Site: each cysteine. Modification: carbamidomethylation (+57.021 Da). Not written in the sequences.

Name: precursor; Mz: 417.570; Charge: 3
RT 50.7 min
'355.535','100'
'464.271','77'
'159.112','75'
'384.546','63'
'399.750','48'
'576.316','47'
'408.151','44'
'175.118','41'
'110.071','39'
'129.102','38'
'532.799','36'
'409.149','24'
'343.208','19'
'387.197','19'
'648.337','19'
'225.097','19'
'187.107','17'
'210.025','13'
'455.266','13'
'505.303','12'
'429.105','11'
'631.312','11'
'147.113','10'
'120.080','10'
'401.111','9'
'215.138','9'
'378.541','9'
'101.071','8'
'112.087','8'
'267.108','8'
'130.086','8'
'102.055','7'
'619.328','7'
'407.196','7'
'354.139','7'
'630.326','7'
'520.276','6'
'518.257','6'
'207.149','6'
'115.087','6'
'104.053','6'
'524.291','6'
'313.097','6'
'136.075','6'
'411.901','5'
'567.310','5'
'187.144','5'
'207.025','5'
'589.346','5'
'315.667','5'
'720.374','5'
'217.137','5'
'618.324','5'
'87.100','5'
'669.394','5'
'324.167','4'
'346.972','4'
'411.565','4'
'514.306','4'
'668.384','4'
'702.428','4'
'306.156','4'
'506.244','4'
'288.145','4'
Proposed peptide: VSHELGPSLRR
Confidence in the match: 99%
Modifications: none
Formula: C53H91N19O16
Matched intensity: 64%
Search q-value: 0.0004
Measured neutral mass: 1249.688 Da
Ions assigned: 355.535 y9(3+); 464.271 y8(2+); 159.112 a2; 384.546 y10(3+); 399.750 y7(2+); 576.316 y10(2+); 175.118 y1; 110.071 H immonium; 532.799 y9(2+); 343.208 y6(2+); 225.097 int SH; 187.107 b2; 455.266 y8-18(2+); 112.087 R-17 immonium; 267.108 int HE; 102.055 E immonium; 354.139 int SHE; 524.291 y9-17(2+); 411.901 parent-18(3+) 13C; 567.310 y10-18(2+); 324.167 b3; 411.565 parent-18(3+); 514.306 y4-17; 668.384 y6-17; 306.156 b3-18

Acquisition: Species listed for the study: Homo sapiens and Mus musculus. The protein sample was treated with trypsin for digestion. Run on Q Exactive.